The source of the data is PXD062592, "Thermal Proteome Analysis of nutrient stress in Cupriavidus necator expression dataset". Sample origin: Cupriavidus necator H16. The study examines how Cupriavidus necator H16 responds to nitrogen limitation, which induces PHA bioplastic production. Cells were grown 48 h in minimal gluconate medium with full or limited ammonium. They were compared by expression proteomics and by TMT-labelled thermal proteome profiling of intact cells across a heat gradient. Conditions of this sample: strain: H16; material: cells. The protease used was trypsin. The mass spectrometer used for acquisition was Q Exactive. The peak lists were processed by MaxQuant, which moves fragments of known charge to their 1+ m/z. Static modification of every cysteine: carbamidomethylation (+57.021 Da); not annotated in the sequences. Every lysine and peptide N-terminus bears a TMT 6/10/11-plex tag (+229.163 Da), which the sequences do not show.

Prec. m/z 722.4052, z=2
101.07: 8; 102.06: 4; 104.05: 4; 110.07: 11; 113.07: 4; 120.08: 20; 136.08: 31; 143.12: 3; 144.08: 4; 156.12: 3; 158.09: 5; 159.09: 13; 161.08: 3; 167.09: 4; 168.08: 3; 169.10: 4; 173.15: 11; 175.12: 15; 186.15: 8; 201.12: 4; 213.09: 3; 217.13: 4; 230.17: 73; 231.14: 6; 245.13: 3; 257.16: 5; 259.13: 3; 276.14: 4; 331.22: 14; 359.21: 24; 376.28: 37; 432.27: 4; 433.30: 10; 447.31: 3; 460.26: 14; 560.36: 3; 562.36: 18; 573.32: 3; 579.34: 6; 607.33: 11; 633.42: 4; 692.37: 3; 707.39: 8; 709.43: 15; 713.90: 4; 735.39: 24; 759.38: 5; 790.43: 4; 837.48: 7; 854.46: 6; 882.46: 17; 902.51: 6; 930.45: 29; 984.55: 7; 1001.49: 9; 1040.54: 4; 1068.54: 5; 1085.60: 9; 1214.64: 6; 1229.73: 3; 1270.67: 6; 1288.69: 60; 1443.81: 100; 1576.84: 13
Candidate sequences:
- ETFQFWK	0.99
PTMs: only the fixed ones
Chemical formula: C65[13C]8H104N12[15N]2O16
Monoisotopic mass: 1442.7964 Da
Matched intensity: 59%
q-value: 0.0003
Cleavage: one end was not made by the enzyme
Fragment matches: 101.07 imm Q, 102.06 imm E, 120.08 imm F, 159.09 imm W, 230.17 tag ion, 331.22 a1, 359.21 b1, 376.28 y1, 432.27 a2, 460.26 b2, 562.36 y2, 579.34 a3, 607.33 b3, 707.39 a4, 709.43 y3, 713.90 precursor-NH3++, 735.39 b4, 837.48 y4, 854.46 a5, 882.46 b5, 984.55 y5, 1040.54 a6, 1068.54 b6, 1085.60 y6, 1443.81 precursor